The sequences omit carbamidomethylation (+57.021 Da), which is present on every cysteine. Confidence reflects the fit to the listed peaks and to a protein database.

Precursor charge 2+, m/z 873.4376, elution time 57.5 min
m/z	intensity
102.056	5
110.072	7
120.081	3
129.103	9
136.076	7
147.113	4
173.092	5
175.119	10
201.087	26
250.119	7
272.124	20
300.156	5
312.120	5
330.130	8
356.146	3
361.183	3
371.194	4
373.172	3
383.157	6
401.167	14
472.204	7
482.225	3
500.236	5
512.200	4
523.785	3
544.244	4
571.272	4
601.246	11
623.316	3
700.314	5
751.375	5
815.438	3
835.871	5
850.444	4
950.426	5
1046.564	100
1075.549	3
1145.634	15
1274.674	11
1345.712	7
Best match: AEAEAEVPVVQYVGER
P(correct): 0.99
Molecular formula: C76H120N20O27; Precursor error: -1.4 ppm; Bond coverage: 11 of 15; Taxon: Homo sapiens; Order not shown by the fragments: A1-E2, P8-V9, Y12-V13, G14-E15
Peak labels: immonium E (102.056); immonium Y (136.076); a2 (173.092); y1 (175.119); b2 (201.087); b3 (272.124); AEV internal (300.156); EAE-H2O internal (312.120); EAE internal (330.130); y3 (361.183); a4 (373.172); b4-H2O (383.157); b4 (401.167); b5 (472.204); y9++ (523.785); b6 (601.246); y5 (623.316); b7 (700.314); y6 (751.375); y7 (850.444); y9 (1046.564); y10 (1145.634); y11 (1274.674); y12 (1345.712)

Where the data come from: The sample under study is from Homo sapiens. Sample details: material: kidney tissue; method: LC-MS/MS, Q Exactive HF. Fragmentation was done with HCD.